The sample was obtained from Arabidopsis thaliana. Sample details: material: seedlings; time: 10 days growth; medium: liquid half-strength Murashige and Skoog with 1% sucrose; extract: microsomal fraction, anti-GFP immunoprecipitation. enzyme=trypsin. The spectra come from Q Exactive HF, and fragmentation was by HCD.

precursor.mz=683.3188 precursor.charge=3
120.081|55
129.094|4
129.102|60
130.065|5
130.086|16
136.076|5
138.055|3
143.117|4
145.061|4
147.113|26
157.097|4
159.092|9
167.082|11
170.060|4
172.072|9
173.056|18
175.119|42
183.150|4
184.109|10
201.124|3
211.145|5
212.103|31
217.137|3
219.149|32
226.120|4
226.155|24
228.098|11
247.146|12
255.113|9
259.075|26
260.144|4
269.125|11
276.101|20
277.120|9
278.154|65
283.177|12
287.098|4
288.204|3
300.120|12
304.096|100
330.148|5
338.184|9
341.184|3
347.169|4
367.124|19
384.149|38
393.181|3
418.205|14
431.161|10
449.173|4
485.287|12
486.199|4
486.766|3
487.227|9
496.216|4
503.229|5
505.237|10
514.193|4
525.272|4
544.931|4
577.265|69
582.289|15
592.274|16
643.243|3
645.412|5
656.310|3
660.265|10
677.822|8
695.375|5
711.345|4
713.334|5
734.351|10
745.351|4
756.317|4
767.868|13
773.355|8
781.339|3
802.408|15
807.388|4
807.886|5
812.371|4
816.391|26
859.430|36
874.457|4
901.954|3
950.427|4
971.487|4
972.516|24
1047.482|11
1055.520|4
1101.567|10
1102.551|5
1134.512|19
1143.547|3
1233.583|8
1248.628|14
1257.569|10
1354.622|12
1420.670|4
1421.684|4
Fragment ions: 304.096 (b3) | 577.265 (y5) | 278.154 (y2) | 129.102 (y1-H2O) | 120.081 (imm. F) | 384.149 (internal-PNGD) | 859.430 (y8) | 212.103 (internal-PN) | 147.113 (y1) | 816.391 (y15++) | 972.516 (y9) | 226.155 (internal-PK) | 276.101 (a3) | 173.056 (b2) | 130.086 (y1-NH3) | 802.408 (y7) | 582.289 (y16+++) | 1248.628 (y11) | 767.868 (y14++) | 300.120 (internal-PSD) | 283.177 (internal-GPK) | 269.125 (internal-PNG) | 660.265 (internal-PNGDFE) | 1101.567 (y10) | 431.161 (internal-PSDM) | 184.109 (internal-PN-CO) | 172.072 (internal-NG) | 277.120 (internal-FE) | 211.145 (internal-LP) | 807.886 (y15-NH3++) | 145.061 (a2) | 1421.684 (y13 iso1) | 183.150 (internal-LP-CO) | 287.098 (internal-NGD) | 1420.670 (y13) | 260.144 (y2-H2O) | 807.388 (y15-H2O++) | 496.216 (b5-H2O) | 393.181 (y3) | 486.766 (y9++) | 656.310 (internal-PKPSDM)
Interpretation: DGMLPNGDFELGPKPSDMK
Probability: 99%
Chemical formula: C88H138N22O30S2
Bonds covered: 14 of 18
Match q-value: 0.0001
Measured neutral mass: 2046.935 Da
Residues the ladder does not order: D1-G2, G7-D8, P13-K14, P15-S16